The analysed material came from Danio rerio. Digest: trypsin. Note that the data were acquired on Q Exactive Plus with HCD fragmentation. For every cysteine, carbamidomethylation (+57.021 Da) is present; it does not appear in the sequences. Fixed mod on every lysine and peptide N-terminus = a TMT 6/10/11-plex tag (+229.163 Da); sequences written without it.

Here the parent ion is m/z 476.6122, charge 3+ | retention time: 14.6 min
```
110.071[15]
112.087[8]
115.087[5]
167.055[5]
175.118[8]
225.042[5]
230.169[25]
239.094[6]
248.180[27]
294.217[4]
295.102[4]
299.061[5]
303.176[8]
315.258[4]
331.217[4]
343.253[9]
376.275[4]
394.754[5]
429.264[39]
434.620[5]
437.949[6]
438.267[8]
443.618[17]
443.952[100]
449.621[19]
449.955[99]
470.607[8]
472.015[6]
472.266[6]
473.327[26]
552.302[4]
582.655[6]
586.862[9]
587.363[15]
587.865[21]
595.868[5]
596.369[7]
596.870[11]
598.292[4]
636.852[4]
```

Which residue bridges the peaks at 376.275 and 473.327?
Between the peaks lies a gap of 97.052, matching proline (P), for which the residue mass is 97.053.

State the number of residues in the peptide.
Residue count: 7.

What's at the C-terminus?
The residue is lysine (K).

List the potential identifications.
KSGGS[+79.9663]PK (confidence 95%)

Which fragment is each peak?
- y1 +K, 376.28
- y2 +P, 473.33
- b1 2+ +K, 294.22
- b4 2+ +SGG, 394.75
- b5-H3PO4 2+, 429.26
- parent-H3PO4 3+, 443.95
- parent-H2O 3+, 470.61
- intact tag, 230.17

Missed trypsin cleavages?
1, C-terminal to K1.

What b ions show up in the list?
b1 and b4.

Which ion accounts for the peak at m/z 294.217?
The peak at m/z 294.217 is the ion b1 2+, which here means the first residue (K), charge 2+.

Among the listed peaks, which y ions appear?
y1 and y2.